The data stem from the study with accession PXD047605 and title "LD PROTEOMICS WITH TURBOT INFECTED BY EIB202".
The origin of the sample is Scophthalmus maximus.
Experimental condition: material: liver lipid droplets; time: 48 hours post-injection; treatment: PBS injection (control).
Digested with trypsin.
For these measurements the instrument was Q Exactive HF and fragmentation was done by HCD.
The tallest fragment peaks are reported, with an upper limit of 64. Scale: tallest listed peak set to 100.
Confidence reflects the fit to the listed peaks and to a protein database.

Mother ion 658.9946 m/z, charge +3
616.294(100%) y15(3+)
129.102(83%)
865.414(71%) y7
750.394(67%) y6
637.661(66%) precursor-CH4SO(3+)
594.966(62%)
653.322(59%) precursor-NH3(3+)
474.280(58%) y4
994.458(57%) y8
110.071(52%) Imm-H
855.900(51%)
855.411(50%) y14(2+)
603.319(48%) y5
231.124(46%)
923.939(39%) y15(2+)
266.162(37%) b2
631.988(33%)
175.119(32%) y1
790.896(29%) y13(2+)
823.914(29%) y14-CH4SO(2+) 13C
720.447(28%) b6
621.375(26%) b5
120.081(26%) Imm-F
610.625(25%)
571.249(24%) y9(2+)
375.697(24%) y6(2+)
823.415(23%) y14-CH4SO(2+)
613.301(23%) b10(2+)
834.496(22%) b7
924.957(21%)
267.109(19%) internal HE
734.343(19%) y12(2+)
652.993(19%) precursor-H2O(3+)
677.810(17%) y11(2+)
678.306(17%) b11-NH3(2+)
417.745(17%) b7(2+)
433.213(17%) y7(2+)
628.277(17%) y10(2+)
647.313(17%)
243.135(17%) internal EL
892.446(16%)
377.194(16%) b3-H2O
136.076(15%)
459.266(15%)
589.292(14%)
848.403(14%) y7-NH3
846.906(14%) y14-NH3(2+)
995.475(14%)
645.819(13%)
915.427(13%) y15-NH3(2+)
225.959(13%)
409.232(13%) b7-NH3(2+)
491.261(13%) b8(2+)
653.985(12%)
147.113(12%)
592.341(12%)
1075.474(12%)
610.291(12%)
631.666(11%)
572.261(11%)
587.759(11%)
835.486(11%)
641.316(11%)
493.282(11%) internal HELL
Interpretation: KHELLVNM(+15.99)EDFEGNKR
Est. probability: 99%
Mods: oxidation on M8
Formula: C84H135N25O28S
Monoisotopic mass: 1973.9629 Da
Intensity explained: 69%
Measured neutral mass: 1973.962 Da
Order taken from the database: G13-K15